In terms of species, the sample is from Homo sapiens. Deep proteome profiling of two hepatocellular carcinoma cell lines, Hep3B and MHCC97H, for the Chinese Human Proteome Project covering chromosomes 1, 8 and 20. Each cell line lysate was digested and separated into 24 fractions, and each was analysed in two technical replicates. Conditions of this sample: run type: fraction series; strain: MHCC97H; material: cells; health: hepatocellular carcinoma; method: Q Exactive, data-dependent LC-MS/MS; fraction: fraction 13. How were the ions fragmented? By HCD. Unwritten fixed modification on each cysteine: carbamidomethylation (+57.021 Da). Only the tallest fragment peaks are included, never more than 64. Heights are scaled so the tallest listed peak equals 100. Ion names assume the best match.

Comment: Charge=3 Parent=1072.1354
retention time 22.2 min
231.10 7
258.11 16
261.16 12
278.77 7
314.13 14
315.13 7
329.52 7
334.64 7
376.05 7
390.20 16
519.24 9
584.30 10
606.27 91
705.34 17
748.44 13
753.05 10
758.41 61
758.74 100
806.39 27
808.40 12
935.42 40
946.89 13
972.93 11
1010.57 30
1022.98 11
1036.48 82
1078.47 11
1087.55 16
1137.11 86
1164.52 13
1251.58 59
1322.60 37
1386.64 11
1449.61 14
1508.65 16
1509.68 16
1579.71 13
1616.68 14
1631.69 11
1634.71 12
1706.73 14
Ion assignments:
mz,ion
261.16,y2 +NK
390.20,y3 +E
519.24,y4 +E
606.27,y5 +S
705.34,y6 +V
806.39,y7 +T
935.42,y8 +E
1036.48,y9 +T
1164.52,y10 +Q
1251.58,y11 +S
1322.60,y12 +A
1508.65,y14 +GE
1579.71,y15 +A
231.10,b2 +ET
1634.71,b14
314.13,b3-H2O
1616.68,b14-H2O
972.93,b18-H2O 2+
258.11,internal-EQ
315.13,internal-GEAG
ID: ETTYTEQSHEELGEAGEASQTETVSEENK selected as M+1
Reliability: fairly high
Formula: C130H201N35O60 | Calculated monoisotopic mass: 3212.3753 Da | Cleavages seen: 14 of 28 | Order not shown by the fragments: E1-T2, T3-E14, G16-E17, N28-K29